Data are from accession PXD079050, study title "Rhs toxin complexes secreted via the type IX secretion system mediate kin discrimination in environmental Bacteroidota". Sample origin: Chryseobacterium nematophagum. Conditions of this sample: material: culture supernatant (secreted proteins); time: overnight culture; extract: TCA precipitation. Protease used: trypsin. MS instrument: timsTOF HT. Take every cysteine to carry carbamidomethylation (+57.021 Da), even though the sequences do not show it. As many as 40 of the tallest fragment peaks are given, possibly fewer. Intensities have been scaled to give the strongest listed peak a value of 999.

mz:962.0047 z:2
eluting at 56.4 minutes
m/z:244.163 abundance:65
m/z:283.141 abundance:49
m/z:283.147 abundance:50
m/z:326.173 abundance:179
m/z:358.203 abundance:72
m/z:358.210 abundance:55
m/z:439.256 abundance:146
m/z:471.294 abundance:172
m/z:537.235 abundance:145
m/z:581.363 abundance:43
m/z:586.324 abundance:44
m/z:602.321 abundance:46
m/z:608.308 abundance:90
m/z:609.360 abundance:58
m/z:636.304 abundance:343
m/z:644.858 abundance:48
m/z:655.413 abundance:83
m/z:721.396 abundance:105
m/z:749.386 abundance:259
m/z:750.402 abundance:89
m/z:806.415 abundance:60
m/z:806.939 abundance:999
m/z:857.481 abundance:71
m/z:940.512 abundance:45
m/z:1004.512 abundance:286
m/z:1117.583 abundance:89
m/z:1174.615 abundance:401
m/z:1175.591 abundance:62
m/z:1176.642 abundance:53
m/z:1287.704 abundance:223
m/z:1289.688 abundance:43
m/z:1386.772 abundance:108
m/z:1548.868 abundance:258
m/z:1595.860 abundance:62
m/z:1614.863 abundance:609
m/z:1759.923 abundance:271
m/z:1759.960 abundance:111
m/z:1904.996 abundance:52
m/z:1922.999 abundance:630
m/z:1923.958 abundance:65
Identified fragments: y2 244.163 | a2 283.141 | internal-PEV 326.173 | y3 358.210 | internal-PEVL 439.256 | y4 471.294 | b4 537.235 | a5 608.308 | internal-PEVLGL 609.360 | b5 636.304 | y6 655.413 | a6 721.396 | b6 749.386 | b7 806.415 | y15 2+ 806.939 | y8 857.481 | y9-CH4SO 940.512 | y9 1004.512 | y10 1117.583 | y11 1174.615 | y12 1287.704 | y13 1386.772 | y15-CH4SO 1548.868 | y15-NH3 1595.860 | y16 1759.923 | prec 1922.999
Proposed sequence: YFPEVLGLM[+15.9949]SDAIINPK (very strong)
PTMs: oxidation on M9
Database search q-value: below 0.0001
Measured neutral mass: 1921.995 Da
Stretches of unproven order: P3-E4, S10-D11, A12-I13, P16-K17